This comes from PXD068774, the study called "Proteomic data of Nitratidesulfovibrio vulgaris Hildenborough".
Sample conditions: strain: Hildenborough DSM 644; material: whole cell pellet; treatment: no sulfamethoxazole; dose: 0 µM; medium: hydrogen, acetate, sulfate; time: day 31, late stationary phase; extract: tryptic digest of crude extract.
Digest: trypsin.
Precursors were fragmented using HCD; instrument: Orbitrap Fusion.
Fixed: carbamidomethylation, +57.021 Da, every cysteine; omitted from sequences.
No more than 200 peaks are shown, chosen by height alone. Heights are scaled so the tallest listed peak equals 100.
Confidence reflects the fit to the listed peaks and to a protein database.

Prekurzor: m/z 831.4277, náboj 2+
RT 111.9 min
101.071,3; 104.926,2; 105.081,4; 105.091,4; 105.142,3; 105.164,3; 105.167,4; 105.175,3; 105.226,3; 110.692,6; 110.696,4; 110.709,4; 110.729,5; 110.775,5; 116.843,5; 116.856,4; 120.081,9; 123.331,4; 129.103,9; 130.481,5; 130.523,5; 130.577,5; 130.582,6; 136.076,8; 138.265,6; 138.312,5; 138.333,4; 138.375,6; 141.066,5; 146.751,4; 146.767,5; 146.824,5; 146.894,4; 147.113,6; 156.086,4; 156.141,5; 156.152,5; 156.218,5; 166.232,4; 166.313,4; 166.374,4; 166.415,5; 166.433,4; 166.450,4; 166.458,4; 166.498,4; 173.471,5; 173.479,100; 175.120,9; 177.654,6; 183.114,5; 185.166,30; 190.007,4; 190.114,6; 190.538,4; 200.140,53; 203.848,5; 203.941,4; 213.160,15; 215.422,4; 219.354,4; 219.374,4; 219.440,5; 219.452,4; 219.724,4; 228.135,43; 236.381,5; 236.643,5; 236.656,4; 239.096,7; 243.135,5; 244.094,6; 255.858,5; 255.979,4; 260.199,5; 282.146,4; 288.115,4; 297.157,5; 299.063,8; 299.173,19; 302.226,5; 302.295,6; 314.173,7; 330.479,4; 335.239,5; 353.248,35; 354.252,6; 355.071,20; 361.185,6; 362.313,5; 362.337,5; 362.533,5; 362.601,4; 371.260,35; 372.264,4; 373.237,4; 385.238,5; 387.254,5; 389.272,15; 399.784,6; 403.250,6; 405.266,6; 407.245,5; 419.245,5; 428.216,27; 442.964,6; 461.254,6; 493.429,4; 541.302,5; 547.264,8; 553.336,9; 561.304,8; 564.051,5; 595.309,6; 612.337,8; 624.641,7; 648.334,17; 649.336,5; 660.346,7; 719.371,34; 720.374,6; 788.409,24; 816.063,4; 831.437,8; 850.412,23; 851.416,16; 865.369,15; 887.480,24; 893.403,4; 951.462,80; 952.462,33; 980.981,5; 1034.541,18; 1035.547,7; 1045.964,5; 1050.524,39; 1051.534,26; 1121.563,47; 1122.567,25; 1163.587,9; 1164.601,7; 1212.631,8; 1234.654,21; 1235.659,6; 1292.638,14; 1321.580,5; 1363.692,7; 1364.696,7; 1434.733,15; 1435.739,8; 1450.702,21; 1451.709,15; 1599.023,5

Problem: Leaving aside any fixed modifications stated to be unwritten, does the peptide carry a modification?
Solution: Negative.

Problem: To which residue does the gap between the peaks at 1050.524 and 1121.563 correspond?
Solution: The interval measures 71.039 and matches alanine (A), residue mass 71.037.

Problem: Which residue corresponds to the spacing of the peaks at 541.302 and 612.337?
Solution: The step is 71.035; alanine (A) has residue mass 71.037 and matches it.

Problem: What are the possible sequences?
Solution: NIAELAVTMASGDLTR (confidence 0.99)

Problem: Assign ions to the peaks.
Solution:
175.120	y1
561.304	y5
648.334	y6
719.371	y7
850.412	y8
951.462	y9
1050.524	y10
1121.563	y11
1234.654	y12
1363.692	y13
1434.733	y14
228.135	b2
299.173	b3
428.216	b4
541.302	b5
612.337	b6
282.146	b3-NH3
595.309	b6-NH3
200.140	a2
831.437	parent++
314.173	IAE internal
649.336	y6 M+1
720.374	y7 M+1
851.416	y8 M+1
952.462	y9 M+1
1051.534	y10 M+1
1122.567	y11 M+1
1235.659	y12 M+1
1364.696	y13 M+1
1435.739	y14 M+1
Further peaks fit a co-eluting peptide: LVGTEEFVQLWEGR, charge 2, m/z 831.93; its peaks: b2 213.160, y3 361.185, y4 547.264, y5 660.346, y6 788.409, y7 887.480, y8 1034.541, y9 1163.587, y10 1292.638, y12 1450.702